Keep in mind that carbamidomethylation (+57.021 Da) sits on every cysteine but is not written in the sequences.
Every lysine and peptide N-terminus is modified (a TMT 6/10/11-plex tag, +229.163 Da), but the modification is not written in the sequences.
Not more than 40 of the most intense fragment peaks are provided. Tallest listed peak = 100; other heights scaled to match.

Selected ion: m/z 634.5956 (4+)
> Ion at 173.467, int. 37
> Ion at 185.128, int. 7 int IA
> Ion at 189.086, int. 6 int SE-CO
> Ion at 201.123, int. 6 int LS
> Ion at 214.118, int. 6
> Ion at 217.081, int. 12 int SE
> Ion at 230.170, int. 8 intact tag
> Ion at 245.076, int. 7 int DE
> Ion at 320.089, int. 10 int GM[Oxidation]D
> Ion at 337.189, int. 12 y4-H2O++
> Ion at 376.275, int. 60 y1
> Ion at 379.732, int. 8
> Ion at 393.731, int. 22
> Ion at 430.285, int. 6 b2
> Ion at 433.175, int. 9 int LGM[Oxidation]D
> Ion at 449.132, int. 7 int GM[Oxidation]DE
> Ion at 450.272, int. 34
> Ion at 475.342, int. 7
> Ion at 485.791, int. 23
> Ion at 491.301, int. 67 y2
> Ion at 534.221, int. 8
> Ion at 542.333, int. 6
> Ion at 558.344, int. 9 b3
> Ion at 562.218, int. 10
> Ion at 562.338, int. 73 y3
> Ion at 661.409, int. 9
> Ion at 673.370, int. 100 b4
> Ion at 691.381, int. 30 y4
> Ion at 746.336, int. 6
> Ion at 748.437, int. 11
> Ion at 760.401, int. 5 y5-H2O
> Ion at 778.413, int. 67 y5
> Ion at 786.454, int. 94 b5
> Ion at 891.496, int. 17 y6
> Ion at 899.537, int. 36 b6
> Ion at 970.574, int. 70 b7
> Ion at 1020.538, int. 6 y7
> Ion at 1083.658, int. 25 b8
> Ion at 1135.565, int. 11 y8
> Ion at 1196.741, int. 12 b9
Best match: SLQDIIAILGM[Oxidation]DELSEADK
How sure: very strong
Mods: oxidation on M11
Matched intensity: 80%
Bond coverage: 16 of 18
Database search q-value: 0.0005
From protein: ATP synthase subunit beta (CTHT_0006240, G0RYC9)
Organism: Chaetomium thermophilum
Precursor neutral mass: 2534.353 Da
Order not fixed by the main ion series: S1-L2, G10-M11

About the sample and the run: The sample is from Thermochaetoides thermophila. Sample details: strain: CGMCC 3.17990; material: mycelium; medium: CCM medium; time: 3 days growth; temperature: 30, 50 and 55 °C mixed in one TMT set; fraction: 16. Proteins were cut into peptides with trypsin. Spectra from Q Exactive Plus, fragmentation method HCD.